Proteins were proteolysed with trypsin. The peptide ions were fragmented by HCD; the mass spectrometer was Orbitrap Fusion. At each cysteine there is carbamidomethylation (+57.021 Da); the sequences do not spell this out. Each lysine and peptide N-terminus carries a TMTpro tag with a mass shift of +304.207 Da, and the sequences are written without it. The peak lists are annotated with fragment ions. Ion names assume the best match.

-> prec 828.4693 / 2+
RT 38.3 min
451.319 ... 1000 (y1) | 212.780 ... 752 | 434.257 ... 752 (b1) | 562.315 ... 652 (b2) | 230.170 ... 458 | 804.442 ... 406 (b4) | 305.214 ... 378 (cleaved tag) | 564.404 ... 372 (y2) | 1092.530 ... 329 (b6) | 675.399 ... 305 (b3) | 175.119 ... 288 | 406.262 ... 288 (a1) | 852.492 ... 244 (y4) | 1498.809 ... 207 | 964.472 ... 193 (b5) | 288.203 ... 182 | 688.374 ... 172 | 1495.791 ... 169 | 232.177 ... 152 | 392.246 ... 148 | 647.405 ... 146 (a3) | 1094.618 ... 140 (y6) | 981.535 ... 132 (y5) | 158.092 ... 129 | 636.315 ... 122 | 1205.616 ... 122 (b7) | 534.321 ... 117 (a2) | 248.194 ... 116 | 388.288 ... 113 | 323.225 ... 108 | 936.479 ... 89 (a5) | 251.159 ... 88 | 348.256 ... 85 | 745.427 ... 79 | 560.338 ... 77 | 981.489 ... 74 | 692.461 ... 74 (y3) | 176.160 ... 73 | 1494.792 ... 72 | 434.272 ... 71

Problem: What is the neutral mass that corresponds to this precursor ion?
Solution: Subtract 1.00728 from the m/z and multiply the result by 2: 1654.924 Da.

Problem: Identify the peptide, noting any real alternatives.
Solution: EQLECQLK (prob. 99%)

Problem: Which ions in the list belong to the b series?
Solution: b1, b2, b3, b4, b5, b6 and b7.

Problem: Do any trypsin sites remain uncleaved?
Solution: No missed sites.

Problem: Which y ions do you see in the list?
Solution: y1, y2, y3, y4, y5 and y6.

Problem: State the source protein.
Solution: Tax1-binding protein 1 homolog (Tax1bp1, Q66HA4), residues 267 to 274; number of other genes with the same peptide: 1.